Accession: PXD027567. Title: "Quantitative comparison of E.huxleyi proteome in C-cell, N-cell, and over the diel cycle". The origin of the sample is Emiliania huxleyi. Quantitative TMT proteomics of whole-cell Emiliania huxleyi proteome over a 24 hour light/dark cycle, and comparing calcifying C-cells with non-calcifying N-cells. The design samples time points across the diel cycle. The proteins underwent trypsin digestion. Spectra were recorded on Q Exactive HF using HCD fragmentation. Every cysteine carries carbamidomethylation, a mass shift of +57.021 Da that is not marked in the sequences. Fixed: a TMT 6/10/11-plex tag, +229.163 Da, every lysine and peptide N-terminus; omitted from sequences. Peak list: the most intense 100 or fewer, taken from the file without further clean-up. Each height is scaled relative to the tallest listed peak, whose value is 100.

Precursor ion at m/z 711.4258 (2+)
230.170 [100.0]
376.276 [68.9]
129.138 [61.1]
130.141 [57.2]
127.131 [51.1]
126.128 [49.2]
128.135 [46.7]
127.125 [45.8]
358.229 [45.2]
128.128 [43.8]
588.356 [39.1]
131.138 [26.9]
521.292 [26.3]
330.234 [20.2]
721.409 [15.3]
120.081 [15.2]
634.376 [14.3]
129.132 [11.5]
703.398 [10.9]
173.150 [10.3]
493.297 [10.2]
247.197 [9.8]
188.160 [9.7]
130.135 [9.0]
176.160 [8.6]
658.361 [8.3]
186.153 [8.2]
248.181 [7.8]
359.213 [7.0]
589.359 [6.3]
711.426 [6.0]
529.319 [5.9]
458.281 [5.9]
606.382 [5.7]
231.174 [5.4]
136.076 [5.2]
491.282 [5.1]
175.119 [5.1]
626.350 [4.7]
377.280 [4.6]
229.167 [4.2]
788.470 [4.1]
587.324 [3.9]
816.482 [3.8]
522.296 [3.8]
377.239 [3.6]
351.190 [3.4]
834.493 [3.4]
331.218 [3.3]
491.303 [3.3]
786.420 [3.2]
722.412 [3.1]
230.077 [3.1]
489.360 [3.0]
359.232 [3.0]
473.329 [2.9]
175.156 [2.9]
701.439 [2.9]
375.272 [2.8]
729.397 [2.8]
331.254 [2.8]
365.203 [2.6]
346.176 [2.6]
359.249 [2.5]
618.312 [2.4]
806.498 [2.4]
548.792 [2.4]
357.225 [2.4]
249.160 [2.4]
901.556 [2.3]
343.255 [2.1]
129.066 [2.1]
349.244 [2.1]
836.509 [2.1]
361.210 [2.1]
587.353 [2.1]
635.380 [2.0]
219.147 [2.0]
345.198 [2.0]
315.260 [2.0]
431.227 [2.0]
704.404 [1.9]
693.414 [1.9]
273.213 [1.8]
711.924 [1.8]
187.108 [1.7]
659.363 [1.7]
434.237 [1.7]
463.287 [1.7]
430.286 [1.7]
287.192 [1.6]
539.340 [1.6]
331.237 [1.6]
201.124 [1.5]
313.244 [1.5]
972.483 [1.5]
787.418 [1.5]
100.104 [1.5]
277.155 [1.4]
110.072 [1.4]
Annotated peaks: y1 +K at 376.276 | y2 +D at 491.303 | y3 +P at 588.356 | y4 +I at 701.439 | y5 +S at 788.470 | y6 +I at 901.556 | b1 +Q at 358.229 | b2 +Y at 521.292 | b3 +I at 634.376 | b4 +S at 721.409 | b5 +I at 834.493 | y1-17 at 359.249 | b4-18 at 703.398 | b5-18 at 816.482 | a1 at 330.234 | a2 at 493.297 | a3 at 606.382 | a4 at 693.414 | a5 at 806.498 | precursor^2+ at 711.426 | int(IS) at 201.124 | int(YI-28) at 249.160 | int(YI) at 277.155 | Imm-Y at 136.076 | intact tag at 230.170 | reporter at 126.128 | reporter at 127.125 | reporter at 127.131 | reporter at 128.128 | reporter at 128.135 | reporter at 129.132 | reporter at 129.138 | reporter at 130.135 | reporter at 130.141 | reporter at 131.138 | intact tag isotope at 231.174 | a1 isotope at 331.237 | b1 isotope at 359.232 | y1 isotope at 377.280 | b2 isotope at 522.296 | y3 isotope at 589.359 | b3 isotope at 635.380 | b4-18 isotope at 704.404 | precursor^2+ isotope at 711.924 | b4 isotope at 722.412
Interpretation: QYISIPDK
Match confidence: very high, 99%
Alternatives: none in contention
Mods: only the fixed ones
Elemental formula: C60[13C]8H110N12[15N]2O18
Monoisotopic mass: 1420.8332 Da
Mass error: +2.7 ppm
Explained intensity: 80%
Protein match: Large ribosomal subunit protein uL6c (rpl6, Q4G353)
Protein positions: 7-14
Measured neutral mass: 1420.837 Da
Order taken from the database: none